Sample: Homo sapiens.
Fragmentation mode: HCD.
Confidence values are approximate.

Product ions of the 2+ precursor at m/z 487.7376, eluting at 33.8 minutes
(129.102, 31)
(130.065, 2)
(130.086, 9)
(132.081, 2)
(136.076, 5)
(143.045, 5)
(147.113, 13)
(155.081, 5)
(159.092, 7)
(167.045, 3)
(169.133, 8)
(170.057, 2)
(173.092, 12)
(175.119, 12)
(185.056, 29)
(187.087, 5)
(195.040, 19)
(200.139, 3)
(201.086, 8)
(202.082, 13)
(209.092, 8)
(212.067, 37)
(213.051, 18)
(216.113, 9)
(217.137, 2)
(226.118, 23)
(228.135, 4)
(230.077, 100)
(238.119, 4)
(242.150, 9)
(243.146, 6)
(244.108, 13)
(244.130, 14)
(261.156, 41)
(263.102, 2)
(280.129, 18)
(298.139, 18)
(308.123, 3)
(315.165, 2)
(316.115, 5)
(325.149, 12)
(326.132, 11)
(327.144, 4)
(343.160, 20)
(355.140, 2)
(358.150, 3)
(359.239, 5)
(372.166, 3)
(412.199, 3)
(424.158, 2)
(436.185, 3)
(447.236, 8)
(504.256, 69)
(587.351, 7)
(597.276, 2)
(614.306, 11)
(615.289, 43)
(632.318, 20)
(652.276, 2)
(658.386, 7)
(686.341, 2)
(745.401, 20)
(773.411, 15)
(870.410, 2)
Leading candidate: DNLQGWNK - 99%
Monoisotopic mass: 973.4617 Da | Error: -1.1 ppm | Share of listed intensity explained: 67% | Cleavages seen: 6 of 7 | From protein: UMP-CMP kinase (CMPK1, P30085) | Taxon: Homo sapiens | Order taken from the database: D1-N2
Interpreted peaks: y1-H2O+ = 129.102, y1-NH3+ = 130.086, y1+ = 147.113, imm(W) = 159.092, internal NL-CO = 200.139, a2+ = 202.082, b2-H2O+ = 212.067, b2-NH3+ = 213.051, internal GW-CO = 216.113, internal NL = 228.135, b2+ = 230.077, internal LQ = 242.150, y2-H2O+ = 243.146, internal GW = 244.108, y2-NH3+ = 244.130, y2+ = 261.156, a3+ = 315.165, b3-H2O+ = 325.149, b3-NH3+ = 326.132, b3+ = 343.160, internal GWN = 358.150, internal QGW = 372.166, y3+ = 447.236, y4+ = 504.256, y5-NH3+ = 615.289, y5+ = 632.318, y6+ = 745.401